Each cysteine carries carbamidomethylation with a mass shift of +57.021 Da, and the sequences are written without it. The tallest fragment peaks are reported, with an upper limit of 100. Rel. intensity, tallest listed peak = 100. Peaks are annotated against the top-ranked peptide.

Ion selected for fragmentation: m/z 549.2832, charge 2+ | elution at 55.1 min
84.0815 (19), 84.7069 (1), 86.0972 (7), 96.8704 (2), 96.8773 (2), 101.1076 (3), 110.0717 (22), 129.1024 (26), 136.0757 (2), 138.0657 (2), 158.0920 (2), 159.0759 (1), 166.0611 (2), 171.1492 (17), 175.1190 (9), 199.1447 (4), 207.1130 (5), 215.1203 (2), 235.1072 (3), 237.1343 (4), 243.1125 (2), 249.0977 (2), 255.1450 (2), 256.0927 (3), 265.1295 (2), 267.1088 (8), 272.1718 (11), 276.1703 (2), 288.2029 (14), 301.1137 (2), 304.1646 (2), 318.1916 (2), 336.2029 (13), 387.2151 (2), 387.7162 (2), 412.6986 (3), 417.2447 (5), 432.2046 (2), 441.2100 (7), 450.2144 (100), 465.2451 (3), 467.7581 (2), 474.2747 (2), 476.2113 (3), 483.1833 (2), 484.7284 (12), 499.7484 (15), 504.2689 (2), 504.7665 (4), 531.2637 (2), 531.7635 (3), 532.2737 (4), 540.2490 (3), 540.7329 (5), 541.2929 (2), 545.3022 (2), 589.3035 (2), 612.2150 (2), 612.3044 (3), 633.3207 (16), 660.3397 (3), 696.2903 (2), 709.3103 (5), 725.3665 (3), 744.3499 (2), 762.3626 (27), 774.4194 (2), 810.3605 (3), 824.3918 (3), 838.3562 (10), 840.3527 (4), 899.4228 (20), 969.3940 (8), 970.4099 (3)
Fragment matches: 450.2144 -> y7^2, 762.3626 -> y6, 110.0717 -> Imm-H, 899.4228 -> y7, 171.1492 -> a2, 633.3207 -> y5, 499.7484 -> y8^2, 288.2029 -> y2, 336.2029 -> b3, 175.1190 -> y1, 267.1088 -> int. HE, 441.2100 -> y7-H2O^2, 86.0972 -> Imm-L/I, 417.2447 -> y3, 199.1447 -> b2, 237.1343 -> int. VH, 532.2737 -> y4, 810.3605 -> b7, 465.2451 -> b4, 158.0920 -> y1-NH3, 744.3499 -> y6-H2O, 318.1916 -> b3-H2O, 249.0977 -> int. HE-H2O, 483.1833 -> int. HETD
Proposed sequence: VVHETDELR
Certainty: 99%
Modifications: none
Molecular formula: C46H76N14O17
Error: +0.5 ppm
Cleavage: one end was not made by the enzyme
Stretches of unproven order: none

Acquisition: Experimental condition: organism: Synechococcus; treatment: cyanophage infection. Enzyme: trypsin. Measured on Q Exactive (HCD).